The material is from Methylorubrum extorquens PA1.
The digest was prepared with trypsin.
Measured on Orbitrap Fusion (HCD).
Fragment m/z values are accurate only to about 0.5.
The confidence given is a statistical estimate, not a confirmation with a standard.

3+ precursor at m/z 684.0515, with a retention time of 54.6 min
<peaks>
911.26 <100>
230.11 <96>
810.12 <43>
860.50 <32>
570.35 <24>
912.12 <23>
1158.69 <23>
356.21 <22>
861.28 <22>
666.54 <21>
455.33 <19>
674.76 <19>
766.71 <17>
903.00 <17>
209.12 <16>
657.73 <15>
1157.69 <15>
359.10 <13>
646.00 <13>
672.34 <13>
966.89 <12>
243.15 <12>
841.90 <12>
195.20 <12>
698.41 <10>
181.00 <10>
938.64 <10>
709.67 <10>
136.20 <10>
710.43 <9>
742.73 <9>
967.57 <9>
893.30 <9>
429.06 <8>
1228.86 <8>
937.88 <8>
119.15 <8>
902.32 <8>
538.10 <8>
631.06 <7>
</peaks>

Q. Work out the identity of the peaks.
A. 911.26 is y17^2+, 230.11 is b2, 810.12 is y15^2+, 860.50 is y16^2+, 666.54 is y12^2+, 766.71 is y14^2+, 359.10 is y3, 938.64 is b18^2+, 631.06 is y11^2+

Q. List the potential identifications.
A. TQTTSSLAALRPVLHDAIR (confidence 0.98)

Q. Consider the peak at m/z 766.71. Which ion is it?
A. That peak, m/z 766.71, is y14^2+: the last 14 residues (SLAALRPVLHDAIR), charge 2+.